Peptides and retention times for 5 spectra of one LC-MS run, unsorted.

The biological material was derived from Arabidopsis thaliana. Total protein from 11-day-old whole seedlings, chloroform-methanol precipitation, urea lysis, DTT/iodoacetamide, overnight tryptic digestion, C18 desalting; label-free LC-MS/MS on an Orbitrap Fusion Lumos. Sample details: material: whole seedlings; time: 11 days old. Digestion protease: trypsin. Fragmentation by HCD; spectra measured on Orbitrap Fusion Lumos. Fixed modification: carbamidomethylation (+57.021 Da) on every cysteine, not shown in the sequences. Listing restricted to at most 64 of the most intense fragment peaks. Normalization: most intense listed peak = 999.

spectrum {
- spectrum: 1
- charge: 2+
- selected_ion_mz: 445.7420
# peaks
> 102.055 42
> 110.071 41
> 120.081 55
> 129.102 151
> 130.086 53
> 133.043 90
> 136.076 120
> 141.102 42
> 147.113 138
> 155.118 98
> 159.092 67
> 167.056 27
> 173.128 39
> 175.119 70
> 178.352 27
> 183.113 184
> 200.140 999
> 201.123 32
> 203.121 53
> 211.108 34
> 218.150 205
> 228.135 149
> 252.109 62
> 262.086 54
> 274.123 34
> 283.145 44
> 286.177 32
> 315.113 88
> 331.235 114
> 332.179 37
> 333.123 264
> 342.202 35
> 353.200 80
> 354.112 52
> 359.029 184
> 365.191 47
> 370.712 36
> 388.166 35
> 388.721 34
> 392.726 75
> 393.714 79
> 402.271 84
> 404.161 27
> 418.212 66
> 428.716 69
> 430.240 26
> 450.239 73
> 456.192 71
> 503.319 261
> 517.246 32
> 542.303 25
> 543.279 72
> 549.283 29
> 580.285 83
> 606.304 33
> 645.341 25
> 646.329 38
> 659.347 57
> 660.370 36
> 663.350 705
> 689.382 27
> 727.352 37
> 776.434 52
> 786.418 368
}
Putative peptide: NLCTAIAK
P(correct): 99%
Also possible: none in contention
Fragment ions:
  147.113 y1 +K
  218.150 y2 +A
  331.235 y3 +I
  402.271 y4 +A
  503.319 y5 +T
  663.350 y6 +C
  332.179 y6^2+
  776.434 y7 +L
  388.721 y7^2+
  228.135 b2 +NL
  388.166 b3 +C
  129.102 y1-H2O
  130.086 y1-NH3
  201.123 y2-NH3
  645.341 y6-H2O
  646.329 y6-NH3
  211.108 b2-NH3
  727.352 b7-NH3
  200.140 a2
  262.086 int CT
  274.123 int LC
  286.177 int TAI
  315.113 int CTA-H2O
  333.123 int CTA
  133.043 C(cam) immonium
RT: 18.2 min

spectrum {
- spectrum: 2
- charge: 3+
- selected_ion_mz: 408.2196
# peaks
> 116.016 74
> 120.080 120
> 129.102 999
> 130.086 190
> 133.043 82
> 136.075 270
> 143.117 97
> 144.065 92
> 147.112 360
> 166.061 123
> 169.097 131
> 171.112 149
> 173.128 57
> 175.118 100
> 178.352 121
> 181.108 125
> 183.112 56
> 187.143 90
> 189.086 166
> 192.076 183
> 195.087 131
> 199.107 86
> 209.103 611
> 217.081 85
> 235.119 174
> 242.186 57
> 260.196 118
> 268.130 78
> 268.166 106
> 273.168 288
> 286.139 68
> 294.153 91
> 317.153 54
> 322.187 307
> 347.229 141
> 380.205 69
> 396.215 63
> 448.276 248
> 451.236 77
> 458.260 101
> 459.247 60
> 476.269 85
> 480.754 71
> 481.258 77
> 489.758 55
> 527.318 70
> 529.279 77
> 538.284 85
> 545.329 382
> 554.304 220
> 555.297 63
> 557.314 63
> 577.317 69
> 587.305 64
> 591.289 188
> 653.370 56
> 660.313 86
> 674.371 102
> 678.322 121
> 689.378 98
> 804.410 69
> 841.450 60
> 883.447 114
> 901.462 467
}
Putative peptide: IAHPDGSPTSLK
P(correct): 99%
Also possible: none in contention
Fragment ions:
  147.112 y1 +K
  260.196 y2 +L
  347.229 y3 +S
  448.276 y4 +T
  545.329 y5 +P
  273.168 y5^2+
  689.378 y7 +GS
  804.410 y8 +D
  901.462 y9 +P
  451.236 y9^2+
  322.187 b3 +IAH
  591.289 b6 +PDG
  678.322 b7 +S
  129.102 y1-H2O
  130.086 y1-NH3
  242.186 y2-H2O
  527.318 y5-H2O
  883.447 y9-H2O
  660.313 b7-H2O
  268.130 int SPT-H2O
  286.139 int SPT
Likely co-fragmented peptide: DTLKVPHTSVGGGHVK (4+), giving b2 217.081, b4 458.260, y6 554.304, y7 653.370, y9 841.450
RT: 15.0 min

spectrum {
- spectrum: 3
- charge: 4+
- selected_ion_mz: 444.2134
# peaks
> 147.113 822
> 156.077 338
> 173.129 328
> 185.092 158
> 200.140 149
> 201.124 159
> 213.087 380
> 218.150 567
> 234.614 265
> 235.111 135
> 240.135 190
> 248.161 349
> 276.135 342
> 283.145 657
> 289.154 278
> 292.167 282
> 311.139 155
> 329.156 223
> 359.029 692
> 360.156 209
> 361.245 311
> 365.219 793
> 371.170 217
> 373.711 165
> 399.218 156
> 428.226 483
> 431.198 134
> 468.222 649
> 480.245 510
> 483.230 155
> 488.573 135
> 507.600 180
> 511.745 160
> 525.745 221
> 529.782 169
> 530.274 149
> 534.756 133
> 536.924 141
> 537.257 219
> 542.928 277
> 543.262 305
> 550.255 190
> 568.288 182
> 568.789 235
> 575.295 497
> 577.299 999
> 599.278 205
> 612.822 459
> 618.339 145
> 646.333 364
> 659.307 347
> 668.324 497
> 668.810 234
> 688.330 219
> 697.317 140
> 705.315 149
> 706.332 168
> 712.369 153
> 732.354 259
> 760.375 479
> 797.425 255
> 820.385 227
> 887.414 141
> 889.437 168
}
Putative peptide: FYKEEEKNEPDFAK
P(correct): 99%
Also possible: none in contention
Fragment ions:
  147.113 y1 +K
  218.150 y2 +A
  365.219 y3 +F
  480.245 y4 +D
  577.299 y5 +P
  289.154 y5^2+
  820.385 y7 +NE
  732.354 y12^2+
  488.573 y12^3+
  542.928 y13^3+ +Y
  311.139 b2 +FY
  697.317 b5 +KEE
  534.756 b8^2+ +EKN
  599.278 b9^2+ +E
  705.315 b11^2+ +PD
  200.140 y2-H2O
  201.124 y2-NH3
  688.330 y6-H2O
  659.307 y11-H2O^2+
  525.745 b8-H2O^2+
  283.145 a2
  360.156 int PDF
  550.255 int YKEE
  543.262 y13^3+ isotope
RT: 16.3 min

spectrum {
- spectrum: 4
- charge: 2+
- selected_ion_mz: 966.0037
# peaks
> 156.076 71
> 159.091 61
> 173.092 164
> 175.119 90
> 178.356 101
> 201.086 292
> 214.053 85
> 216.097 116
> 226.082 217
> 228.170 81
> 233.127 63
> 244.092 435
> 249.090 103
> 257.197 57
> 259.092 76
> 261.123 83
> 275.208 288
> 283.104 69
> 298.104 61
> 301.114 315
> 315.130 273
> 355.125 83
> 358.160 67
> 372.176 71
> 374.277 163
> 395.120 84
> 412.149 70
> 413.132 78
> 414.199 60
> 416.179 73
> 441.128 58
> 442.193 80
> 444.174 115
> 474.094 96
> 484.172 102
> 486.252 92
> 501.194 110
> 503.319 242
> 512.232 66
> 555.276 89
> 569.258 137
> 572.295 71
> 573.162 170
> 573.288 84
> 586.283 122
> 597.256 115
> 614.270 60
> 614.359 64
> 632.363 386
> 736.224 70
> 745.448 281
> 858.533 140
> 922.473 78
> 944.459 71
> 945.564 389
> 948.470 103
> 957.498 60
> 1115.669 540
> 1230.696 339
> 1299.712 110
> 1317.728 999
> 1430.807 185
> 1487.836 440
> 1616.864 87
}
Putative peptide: AENEGLSDGLSLIEEVKK
P(correct): 99%
Also possible: none in contention
Fragment ions:
  275.208 y2 +KK
  374.277 y3 +V
  503.319 y4 +E
  632.363 y5 +E
  745.448 y6 +I
  858.533 y7 +L
  945.564 y8 +S
  1115.669 y10 +GL
  1230.696 y11 +D
  1317.728 y12 +S
  1430.807 y13 +L
  1487.836 y14 +G
  1616.864 y15 +E
  201.086 b2 +AE
  315.130 b3 +N
  444.174 b4 +E
  501.194 b5 +G
  257.197 y2-H2O
  614.359 y5-H2O
  1299.712 y12-H2O
  298.104 b3-NH3
  484.172 b5-NH3
  597.256 b6-NH3
  173.092 a2
  416.179 a4
  957.498 p-NH3^2+
  216.097 int EN-CO
  226.082 int EN-H2O
  228.170 int VK
  244.092 int EN
  259.092 int EE
  283.104 int NEG-H2O
  301.114 int NEG
  358.160 int EEV
  372.176 int IEE
  414.199 int NEGL
RT: 48.6 min

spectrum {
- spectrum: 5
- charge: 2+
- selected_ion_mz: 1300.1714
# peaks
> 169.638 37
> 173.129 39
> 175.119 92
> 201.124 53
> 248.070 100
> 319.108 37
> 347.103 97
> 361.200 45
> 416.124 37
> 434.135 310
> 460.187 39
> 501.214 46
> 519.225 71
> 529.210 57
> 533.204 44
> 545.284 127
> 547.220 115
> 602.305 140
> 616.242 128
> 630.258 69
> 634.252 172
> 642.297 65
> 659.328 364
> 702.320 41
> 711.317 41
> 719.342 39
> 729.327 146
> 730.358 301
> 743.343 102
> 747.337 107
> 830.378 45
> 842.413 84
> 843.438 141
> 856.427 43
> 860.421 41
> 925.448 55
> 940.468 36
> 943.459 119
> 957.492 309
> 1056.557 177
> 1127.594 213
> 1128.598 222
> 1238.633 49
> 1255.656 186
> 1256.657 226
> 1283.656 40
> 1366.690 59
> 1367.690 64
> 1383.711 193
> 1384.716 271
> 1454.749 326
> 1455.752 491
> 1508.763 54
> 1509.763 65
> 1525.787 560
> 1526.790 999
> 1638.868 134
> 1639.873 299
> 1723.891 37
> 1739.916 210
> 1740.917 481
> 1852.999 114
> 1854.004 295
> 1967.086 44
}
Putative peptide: TVSCADILTIAAQQAVNLAGGPSWR
P(correct): 99%
Also possible: none in contention
Fragment ions:
  175.119 y1 +R
  361.200 y2 +W
  545.284 y4 +PS
  602.305 y5 +G
  659.328 y6 +G
  730.358 y7 +A
  843.438 y8 +L
  957.492 y9 +N
  1056.557 y10 +V
  1127.594 y11 +A
  1255.656 y12 +Q
  1383.711 y13 +Q
  1454.749 y14 +A
  1525.787 y15 +A
  1638.868 y16 +I
  1739.916 y17 +T
  1852.999 y18 +L
  201.124 b2 +TV
  519.225 b5 +SCA
  634.252 b6 +D
  747.337 b7 +I
  860.421 b8 +L
  642.297 y6-NH3
  940.468 y9-NH3
  1238.633 y12-NH3
  1366.690 y13-NH3
  1508.763 y15-NH3
  501.214 b5-H2O
  616.242 b6-H2O
  729.327 b7-H2O
  842.413 b8-H2O
  943.459 b9-H2O
  173.129 a2
  719.342 a7
  248.070 int SC
  319.108 int SCA
  347.103 int CAD
  434.135 int SCAD
  460.187 int CADI
  1128.598 y11 isotope
  1256.657 y12 isotope
  1367.690 y13-NH3 isotope
  1384.716 y13 isotope
  1455.752 y14 isotope
  1509.763 y15-NH3 isotope
  1526.790 y15 isotope
RT: 62.2 min